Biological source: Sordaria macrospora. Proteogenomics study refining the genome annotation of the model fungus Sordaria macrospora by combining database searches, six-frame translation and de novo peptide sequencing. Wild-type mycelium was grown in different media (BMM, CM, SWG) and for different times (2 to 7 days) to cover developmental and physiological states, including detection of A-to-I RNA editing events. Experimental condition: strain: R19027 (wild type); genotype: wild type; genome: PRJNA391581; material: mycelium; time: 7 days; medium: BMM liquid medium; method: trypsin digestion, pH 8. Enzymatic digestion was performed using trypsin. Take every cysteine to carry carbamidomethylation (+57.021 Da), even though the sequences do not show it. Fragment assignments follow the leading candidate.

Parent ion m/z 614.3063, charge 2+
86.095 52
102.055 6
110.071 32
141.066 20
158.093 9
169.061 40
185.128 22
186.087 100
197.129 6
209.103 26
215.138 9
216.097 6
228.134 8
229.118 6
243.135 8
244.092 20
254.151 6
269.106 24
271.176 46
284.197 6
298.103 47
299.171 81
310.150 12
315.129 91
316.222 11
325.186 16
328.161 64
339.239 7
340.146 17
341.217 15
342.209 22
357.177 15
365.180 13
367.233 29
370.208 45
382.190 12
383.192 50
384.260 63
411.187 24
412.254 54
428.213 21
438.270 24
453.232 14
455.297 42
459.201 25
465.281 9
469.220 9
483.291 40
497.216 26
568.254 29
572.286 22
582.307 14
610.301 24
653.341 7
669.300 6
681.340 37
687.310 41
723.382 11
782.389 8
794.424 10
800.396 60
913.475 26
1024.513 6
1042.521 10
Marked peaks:
328.161 → y(3)+ +HAT
459.201 → y(4)+ +M
572.286 → y(5)+ +I
687.310 → y(6)+ +D
800.396 → y(7)+ +L
913.475 → y(8)+ +L
1042.521 → y(9)+ +E
186.087 → b(2)+ +AN
315.129 → b(3)+ +E
428.213 → b(4)+ +L
102.055 → y(1)-H2O+
310.150 → y(3)-H2O+
669.300 → y(6)-H2O+
782.389 → y(7)-H2O+
1024.513 → y(9)-H2O+
169.061 → b(2)-NH3+
298.103 → b(3)-NH3+
411.187 → b(4)-NH3+
158.093 → a(2)+
209.103 → HA internal
215.138 → EL-CO internal
216.097 → NE-CO internal
229.118 → LD internal
243.135 → EL internal
244.092 → NE internal
269.106 → MH internal
340.146 → MHA internal
357.177 → NEL internal
382.190 → IMH internal
497.216 → DIMH internal
86.095 → Imm-L/I
110.071 → Imm-H
Leading candidate: ANELLDIMHAT (confidence 99%)
PTMs: none
Calculated monoisotopic mass: 1226.5965 Da
Precursor error: +1.2 ppm
Explained intensity: 53%
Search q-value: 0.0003
Taxon: Sordaria macrospora
Order not fixed by the main ion series: A1-N2, H9-T11